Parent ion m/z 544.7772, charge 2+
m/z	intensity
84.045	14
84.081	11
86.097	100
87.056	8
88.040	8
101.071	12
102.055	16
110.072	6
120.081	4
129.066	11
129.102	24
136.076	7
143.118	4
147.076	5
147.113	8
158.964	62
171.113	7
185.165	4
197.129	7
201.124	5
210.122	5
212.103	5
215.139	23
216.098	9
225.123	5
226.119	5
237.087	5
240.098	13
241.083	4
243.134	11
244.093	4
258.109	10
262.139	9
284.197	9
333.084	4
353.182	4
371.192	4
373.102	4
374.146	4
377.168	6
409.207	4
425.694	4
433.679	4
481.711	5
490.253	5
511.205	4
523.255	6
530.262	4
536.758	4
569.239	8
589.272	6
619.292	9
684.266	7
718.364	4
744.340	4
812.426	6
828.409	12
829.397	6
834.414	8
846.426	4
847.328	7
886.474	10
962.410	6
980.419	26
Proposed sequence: LEQVELDKD
Probability correct: 0.99
Modified residues: none
Elemental formula: C46H77N11O19
Theoretical neutral mass: 1087.5397 Da
Error: +0.1 ppm
Matched intensity: 42%
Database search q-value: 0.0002
Source protein: Uncharacterized protein (NVIE_008720, A0A060HEJ8)
Location: 188-196
Species: Nitrososphaera viennensis
Neutral mass: 1087.540 Da
Order taken from the database: L1-E2, K8-D9
Ion assignments:
84.05  immonium E-H2O
84.08  immonium K-NH3
86.10  immonium L/I
88.04  immonium D
101.07  immonium Q
102.06  immonium E
215.14  a2
225.12  b2-H2O
243.13  b2
262.14  y2
353.18  b3-H2O
371.19  b3
377.17  y3
490.25  y4
619.29  y5
718.36  y6
828.41  y7-H2O
829.40  y7-NH3
846.43  y7

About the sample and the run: This sample is of Nitrososphaera viennensis EN76 origin. Membrane fractions were isolated by ultracentrifugation, solubilised with DDM and separated by 3-12% BN-PAGE or 15% SDS-Tricine-PAGE. Gel bands were reduced, alkylated and digested with trypsin, chymotrypsin or GluC, then desalted on C18 StageTips. Analysis by nanoLC-MS/MS on a Q Exactive HF-X with HCD. Experimental condition: strain: EN76; material: membrane fraction; medium: freshwater medium with ammonium chloride and pyruvate; setting: continuous bioreactor culture; extract: n-dodecyl-beta-D-maltoside solubilised membrane proteins, gel bands. Digested with trypsin. Where isotope peaks gave a fragment's charge, it was converted to its singly charged m/z.